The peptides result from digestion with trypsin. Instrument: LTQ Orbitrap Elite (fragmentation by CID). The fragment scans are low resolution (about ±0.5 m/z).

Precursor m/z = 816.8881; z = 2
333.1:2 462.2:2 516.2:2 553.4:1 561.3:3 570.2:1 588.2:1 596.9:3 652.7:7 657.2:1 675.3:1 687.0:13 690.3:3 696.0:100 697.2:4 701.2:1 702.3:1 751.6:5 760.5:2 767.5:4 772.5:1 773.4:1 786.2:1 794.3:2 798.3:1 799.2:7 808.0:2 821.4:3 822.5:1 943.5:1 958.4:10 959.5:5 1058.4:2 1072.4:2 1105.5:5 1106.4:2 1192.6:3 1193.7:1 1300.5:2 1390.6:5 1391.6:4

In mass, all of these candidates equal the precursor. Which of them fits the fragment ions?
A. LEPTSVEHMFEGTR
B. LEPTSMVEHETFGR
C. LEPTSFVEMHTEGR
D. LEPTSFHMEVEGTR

The answer is LEPTSFHMEVEGTR, option D.

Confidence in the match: 99%
Fragment ions: 462.2 (y4) | 561.3 (y5) | 596.9 (y10++) | 675.3 (b6) | 687.0 (y12-H2O++) | 690.3 (y6) | 696.0 (y12++) | 794.3 (b7-H2O) | 808.0 (precursor-H2O++) | 821.4 (y7) | 822.5 (y7 13C) | 958.4 (y8) | 959.5 (y8 13C) | 1072.4 (b9) | 1105.5 (y9) | 1106.4 (y9 13C) | 1192.6 (y10) | 1193.7 (y10 13C) | 1300.5 (b11) | 1390.6 (y12) | 1391.6 (y12 13C)